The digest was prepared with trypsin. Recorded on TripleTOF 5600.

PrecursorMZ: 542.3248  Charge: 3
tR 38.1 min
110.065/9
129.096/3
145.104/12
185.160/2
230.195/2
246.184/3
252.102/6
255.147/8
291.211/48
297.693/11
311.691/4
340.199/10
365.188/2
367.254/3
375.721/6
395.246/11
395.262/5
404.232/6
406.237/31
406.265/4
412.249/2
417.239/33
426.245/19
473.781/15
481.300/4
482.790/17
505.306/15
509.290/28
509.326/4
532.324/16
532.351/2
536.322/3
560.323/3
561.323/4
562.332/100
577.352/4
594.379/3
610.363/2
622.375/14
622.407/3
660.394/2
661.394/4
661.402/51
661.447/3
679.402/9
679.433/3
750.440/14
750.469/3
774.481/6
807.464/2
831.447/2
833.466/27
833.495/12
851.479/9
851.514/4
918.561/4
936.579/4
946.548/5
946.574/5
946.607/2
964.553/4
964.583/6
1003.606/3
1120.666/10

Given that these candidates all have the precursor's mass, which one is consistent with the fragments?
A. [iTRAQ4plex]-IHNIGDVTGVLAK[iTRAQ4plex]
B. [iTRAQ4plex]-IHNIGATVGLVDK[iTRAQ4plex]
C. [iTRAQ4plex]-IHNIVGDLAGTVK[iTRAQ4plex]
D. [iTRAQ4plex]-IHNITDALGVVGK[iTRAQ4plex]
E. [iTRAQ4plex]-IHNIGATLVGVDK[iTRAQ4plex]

The answer is E.

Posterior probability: 99%
Fragment assignments:
* 230.195 = a1
* 255.147 = b3²⁺
* 291.211 = y1
* 311.691 = b4²⁺
* 340.199 = b5²⁺
* 367.254 = a2
* 375.721 = b6²⁺
* 395.246 = b2
* 406.237 = y2
* 417.239 = b7-H2O²⁺
* 426.245 = b7²⁺
* 473.781 = y8²⁺
* 481.300 = a3
* 482.790 = b8²⁺
* 505.306 = y3
* 509.290 = b3
* 532.324 = b9²⁺
* 536.322 = prec-H2O³⁺
* 562.332 = y4
* 594.379 = a4
* 610.363 = b11²⁺
* 622.375 = b4
* 661.394 = b5-H2O
* 661.402 = y5
* 679.402 = b5
* 750.440 = b6
* 774.481 = y6
* 833.466 = b7-H2O
* 851.479 = b7
* 946.548 = b8-H2O
* 946.574 = y8
* 964.583 = b8
* 1003.606 = y9
* 1120.666 = b10